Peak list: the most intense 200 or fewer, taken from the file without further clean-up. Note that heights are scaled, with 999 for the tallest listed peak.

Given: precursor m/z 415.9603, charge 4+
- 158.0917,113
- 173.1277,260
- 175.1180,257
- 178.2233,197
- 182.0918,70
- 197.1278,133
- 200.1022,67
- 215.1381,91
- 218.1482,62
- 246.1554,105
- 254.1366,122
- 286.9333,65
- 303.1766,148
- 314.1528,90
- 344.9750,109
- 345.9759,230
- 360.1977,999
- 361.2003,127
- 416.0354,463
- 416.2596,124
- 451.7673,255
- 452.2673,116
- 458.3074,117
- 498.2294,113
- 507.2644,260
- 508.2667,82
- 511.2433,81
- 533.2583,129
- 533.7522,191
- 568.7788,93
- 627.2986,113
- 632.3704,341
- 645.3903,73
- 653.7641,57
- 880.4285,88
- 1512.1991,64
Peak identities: 158.0917 y1-NH3 | 175.1180 y1 | 182.0918 b2-H2O | 200.1022 b2 | 246.1554 y2 | 254.1366 y5²⁺ | 303.1766 y3 | 360.1977 y4 | 361.2003 y4+i | 498.2294 b9-NH3²⁺ | 507.2644 y5 | 508.2667 y5+i | 533.2583 b10-H2O²⁺ | 533.7522 b10-NH3²⁺ | 568.7788 b11-H2O²⁺ | 880.4285 b8-NH3
Best match: QALDKHGFDAAFGGAR (very likely)
PTMs: none
Chemical formula: C73H109N23O22
Calculated mass: 1659.8118 Da
Intensity explained: 49%
Backbone bonds with an ion: 6 of 15
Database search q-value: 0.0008
Neutral mass: 1659.812 Da
Stretches of unproven order: Q1-A2, L3-A11

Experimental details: Protease for the digest: trypsin. Run on Orbitrap Fusion Lumos, fragmented with HCD.